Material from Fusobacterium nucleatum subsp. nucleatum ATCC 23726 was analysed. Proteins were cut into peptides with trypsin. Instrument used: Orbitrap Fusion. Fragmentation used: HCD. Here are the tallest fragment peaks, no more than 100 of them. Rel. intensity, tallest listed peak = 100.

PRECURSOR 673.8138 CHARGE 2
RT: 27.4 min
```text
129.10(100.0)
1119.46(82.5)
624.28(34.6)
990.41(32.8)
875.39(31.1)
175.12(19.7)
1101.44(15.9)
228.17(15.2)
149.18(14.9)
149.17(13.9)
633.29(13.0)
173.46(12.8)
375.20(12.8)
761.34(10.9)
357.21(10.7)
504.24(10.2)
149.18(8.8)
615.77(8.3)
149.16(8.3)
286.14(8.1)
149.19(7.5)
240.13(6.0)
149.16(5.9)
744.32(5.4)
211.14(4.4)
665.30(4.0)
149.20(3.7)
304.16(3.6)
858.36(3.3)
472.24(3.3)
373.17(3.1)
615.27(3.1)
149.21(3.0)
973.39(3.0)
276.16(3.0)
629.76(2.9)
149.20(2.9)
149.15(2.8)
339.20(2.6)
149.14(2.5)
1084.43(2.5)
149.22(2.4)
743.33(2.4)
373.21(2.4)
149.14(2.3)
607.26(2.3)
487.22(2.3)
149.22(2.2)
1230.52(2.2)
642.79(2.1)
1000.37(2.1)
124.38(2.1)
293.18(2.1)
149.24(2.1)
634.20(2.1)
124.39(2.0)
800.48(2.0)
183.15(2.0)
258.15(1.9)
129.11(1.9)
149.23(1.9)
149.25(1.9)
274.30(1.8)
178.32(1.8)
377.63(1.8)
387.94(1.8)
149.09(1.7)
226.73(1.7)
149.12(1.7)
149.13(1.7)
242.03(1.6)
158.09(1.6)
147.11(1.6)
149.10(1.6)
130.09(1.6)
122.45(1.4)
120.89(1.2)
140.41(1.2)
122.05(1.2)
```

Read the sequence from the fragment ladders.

The precursor at m/z 673.8138 with charge 2+ has a neutral mass of 1345.613 Da.

Reading the y ions from the C-terminus, with water plus a proton (19.018) as the start:
y1 175.12: +156.10 = R
y2 304.16: +129.04 = E
y3 375.20: +71.04 = A
y4 504.24: +129.04 = E
y5 633.29: +129.05 = E
y6 761.34: +128.05 = Q
y7 875.39: +114.05 = N
y8 990.41: +115.02 = D
y9 1119.46: +129.05 = E
From the last y ion to the whole peptide (MH+): 227.16 = perhaps K + V (order unknown)

b series, read from the N-terminus, starting from a proton (1.007):
b2 228.17: +227.16 = perhaps K + V (order unknown)
b3 357.21: +129.04 = E
b4 472.24: +115.03 = D

Together the steps give <gap 227.16>EDNQEEAER, with each open stretch written as its mass.

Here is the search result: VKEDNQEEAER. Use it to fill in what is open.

VK weighs 227.163, for the gap of 227.16.
Peptide mass: 1345.611 Da (calculated).

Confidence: 0.99
Interpreted peaks: 175.12 y1 | 304.16 y2 | 375.20 y3 | 504.24 y4 | 633.29 y5 | 761.34 y6 | 875.39 y7 | 990.41 y8 | 1119.46 y9 | 624.28 y10²⁺ | 228.17 b2 | 357.21 b3 | 472.24 b4 | 158.09 y1-NH3 | 487.22 y4-NH3 | 615.27 y5-H2O | 743.33 y6-H2O | 744.32 y6-NH3 | 858.36 y7-NH3 | 973.39 y8-NH3 | 1101.44 y9-H2O | 1230.52 y10-NH3 | 615.77 y10-NH3²⁺ | 211.14 b2-NH3 | 339.20 b3-H2O | 665.30 p-NH3²⁺ | 240.13 int. KE-H2O | 258.15 int. KE | 373.17 int. KED